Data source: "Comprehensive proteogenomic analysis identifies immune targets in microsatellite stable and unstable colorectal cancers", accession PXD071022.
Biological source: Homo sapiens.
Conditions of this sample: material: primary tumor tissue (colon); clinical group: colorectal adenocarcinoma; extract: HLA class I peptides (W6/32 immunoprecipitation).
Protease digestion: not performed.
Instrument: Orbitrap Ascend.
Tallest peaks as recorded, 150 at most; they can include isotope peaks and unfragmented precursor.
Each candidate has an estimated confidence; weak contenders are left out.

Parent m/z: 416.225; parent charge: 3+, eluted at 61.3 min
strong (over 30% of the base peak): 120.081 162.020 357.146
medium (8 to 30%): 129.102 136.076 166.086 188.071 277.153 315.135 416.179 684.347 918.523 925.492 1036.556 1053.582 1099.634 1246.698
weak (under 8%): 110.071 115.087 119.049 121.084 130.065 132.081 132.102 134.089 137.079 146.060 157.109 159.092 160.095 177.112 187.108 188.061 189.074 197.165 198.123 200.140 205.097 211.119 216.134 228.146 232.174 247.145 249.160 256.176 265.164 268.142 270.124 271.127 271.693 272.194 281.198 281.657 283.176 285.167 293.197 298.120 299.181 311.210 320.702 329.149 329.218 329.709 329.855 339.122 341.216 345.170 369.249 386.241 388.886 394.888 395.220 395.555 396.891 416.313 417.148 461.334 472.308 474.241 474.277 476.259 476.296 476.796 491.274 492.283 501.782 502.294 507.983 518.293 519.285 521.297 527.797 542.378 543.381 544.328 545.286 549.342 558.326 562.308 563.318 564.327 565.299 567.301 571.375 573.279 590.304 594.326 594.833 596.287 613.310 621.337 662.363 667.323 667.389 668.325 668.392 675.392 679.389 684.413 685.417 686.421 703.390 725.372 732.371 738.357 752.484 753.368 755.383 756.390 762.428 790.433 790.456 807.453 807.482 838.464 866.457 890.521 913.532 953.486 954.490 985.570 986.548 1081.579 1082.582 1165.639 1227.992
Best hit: KSLYAARQYF - 0.99
Modified residues: none; Chemical formula: C59H87N15O15; Calculated mass: 1245.6506 Da; Explained intensity: 27%; Neutral mass: 1245.653 Da; Residues the ladder does not order: K1-S2
Marked peaks: 166.086 [y1]; 329.149 [y2]; 613.310 [y4]; 684.347 [y5]; 755.383 [y6]; 216.134 [b2]; 329.218 [b3]; 492.283 [b4]; 790.456 [b7]; 918.523 [b8]; 1081.579 [b9]; 596.287 [y4-NH3]; 667.323 [y5-NH3]; 738.357 [y6-NH3]; 198.123 [b2-H2O]; 311.210 [b3-H2O]; 890.521 [a8]; 1053.582 [a9]; 299.181 [AAR internal]; 120.081 [imm(F)]; 136.076 [imm(Y)]; 121.084 [imm(F)+i]; 137.079 [imm(Y)+i]; 668.325 [y5-NH3+i]; 756.390 [y6+i]; 1082.582 [b9+i]